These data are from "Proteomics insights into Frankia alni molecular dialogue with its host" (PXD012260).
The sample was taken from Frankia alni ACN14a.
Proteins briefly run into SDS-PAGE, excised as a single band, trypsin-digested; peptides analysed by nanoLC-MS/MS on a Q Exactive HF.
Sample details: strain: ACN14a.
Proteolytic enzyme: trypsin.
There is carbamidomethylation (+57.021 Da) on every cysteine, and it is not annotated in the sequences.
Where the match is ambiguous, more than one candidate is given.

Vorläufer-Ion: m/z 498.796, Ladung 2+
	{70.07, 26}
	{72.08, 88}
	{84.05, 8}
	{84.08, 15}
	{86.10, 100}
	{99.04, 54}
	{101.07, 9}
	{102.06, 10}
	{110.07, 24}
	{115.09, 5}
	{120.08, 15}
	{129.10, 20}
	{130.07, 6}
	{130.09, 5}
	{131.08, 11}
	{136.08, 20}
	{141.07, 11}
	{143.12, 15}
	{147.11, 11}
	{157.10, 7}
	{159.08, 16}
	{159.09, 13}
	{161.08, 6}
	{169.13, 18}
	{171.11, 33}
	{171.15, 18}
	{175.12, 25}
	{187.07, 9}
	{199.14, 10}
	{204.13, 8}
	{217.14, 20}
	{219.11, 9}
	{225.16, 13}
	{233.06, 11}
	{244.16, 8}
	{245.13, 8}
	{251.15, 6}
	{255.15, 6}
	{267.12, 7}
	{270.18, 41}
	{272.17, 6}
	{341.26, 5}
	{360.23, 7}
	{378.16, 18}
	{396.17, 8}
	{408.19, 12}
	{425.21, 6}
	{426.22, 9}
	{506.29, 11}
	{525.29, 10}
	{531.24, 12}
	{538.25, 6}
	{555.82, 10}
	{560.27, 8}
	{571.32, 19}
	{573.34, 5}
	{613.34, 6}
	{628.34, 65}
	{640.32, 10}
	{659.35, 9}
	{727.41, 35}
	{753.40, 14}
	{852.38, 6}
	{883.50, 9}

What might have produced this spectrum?
LGVVGPNGVGK - very high

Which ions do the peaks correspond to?
| m/z | ion |
|---|---|
| 86.10 | Imm-L/I |
| 72.08 | Imm-V |
| 628.34 | y7 |
| 270.18 | b3 |
| 727.41 | y8 |
| 171.11 | b2 |
| 70.07 | Imm-P |
| 129.10 | y1-H2O |
| 571.32 | y6 |
| 171.15 | int VV-CO |
| 84.08 | Imm-K-NH3 |
| 143.12 | a2 |
| 147.11 | y1 |
| 199.14 | int VV |
| 883.50 | y10 |
| 204.13 | y2 |
| 157.10 | int GV |
| 360.23 | y4 |
| 425.21 | int PNGVG |
| 130.09 | y1-NH3 |

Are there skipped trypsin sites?
None were missed.

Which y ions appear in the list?
y1, y2, y4, y6, y7, y8 and y10.

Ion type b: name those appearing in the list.
b2 and b3.